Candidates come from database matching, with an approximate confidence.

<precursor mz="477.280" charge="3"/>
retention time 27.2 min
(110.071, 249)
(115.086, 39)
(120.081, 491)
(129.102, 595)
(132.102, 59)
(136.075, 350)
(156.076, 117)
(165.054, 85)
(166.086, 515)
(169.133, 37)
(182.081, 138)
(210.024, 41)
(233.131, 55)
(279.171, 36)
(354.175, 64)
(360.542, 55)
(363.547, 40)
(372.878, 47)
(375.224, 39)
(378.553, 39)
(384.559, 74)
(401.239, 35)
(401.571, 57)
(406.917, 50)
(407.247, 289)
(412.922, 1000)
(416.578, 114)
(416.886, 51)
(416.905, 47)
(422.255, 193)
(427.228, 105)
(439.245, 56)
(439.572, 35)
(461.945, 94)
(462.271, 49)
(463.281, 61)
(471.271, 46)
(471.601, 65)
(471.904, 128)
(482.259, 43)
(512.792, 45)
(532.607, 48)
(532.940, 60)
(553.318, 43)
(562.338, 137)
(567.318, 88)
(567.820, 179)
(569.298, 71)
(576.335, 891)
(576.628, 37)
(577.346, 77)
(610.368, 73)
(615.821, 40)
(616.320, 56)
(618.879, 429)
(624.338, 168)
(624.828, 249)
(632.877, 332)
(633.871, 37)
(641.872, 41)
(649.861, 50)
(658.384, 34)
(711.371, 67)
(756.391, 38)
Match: KIRERNKPEIF (0.85); or something else (0.15)
Elemental formula: C64H108N20O17; Calculated mass: 1428.8201 Da; Cleavages seen: 2 of 10; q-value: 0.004; Neutral mass: 1428.818 Da
Peak labels:
576.34,b(9)++
166.09,y(1)
120.08,imm F
632.88,b(10)++
567.82,b(9)-NH3++
471.60,precursor-NH3+++
279.17,y(2)

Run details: Origin (species): Homo sapiens. Sample conditions: material: prefrontal cortex, sarkosyl-insoluble filament extract; clinical group: FTLD-TDP type C; extract: sarkosyl-insoluble, chymotrypsin digest; fraction: 4. The digest was prepared with chymotrypsin. Note that the data were acquired on Q Exactive Plus with HCD fragmentation.